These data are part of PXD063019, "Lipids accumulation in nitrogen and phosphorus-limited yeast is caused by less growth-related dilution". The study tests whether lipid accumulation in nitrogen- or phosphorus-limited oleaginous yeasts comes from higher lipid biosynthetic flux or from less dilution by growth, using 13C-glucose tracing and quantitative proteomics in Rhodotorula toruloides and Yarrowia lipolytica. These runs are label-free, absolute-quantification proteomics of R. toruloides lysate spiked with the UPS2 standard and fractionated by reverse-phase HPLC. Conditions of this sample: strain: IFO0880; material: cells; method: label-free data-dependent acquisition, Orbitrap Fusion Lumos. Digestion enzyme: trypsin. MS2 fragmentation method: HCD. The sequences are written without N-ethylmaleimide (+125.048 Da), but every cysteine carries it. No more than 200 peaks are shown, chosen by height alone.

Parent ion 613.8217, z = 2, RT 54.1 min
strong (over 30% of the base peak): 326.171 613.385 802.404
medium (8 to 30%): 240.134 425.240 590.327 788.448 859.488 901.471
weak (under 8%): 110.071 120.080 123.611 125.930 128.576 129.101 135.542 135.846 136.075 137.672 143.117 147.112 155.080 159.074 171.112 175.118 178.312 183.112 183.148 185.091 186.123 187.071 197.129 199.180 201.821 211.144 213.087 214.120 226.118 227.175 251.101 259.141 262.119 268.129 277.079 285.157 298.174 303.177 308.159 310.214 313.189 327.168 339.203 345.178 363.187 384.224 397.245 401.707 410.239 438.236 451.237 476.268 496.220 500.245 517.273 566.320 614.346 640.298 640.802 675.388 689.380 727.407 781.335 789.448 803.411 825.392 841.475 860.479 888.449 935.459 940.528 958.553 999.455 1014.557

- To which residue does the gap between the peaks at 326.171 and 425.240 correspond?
  The match is valine (V): gap 99.069, residue mass 99.068.

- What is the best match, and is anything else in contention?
  DPLVPDSLTNR (prob. 98%)

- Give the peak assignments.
  175.118 is y1 | 183.148 is int. PL-CO | 185.091 is a2 | 197.129 is int. VP | 211.144 is int. PL | 213.087 is b2 | 298.174 is a3 | 308.159 is b3-H2O | 310.214 is int. PLV | 326.171 is b3 | 397.245 is a4 | 401.707 is y7²⁺ | 425.240 is b4 | 451.237 is y8²⁺ | 590.327 is y5 | 802.404 is y7 | 803.411 is y7 iso1 | 901.471 is y8 | 1014.557 is y9

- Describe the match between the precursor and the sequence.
  Theoretical m/z 613.8224; mass error -1.2 ppm.

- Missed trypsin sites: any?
  None.

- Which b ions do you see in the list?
  b2, b3 and b4.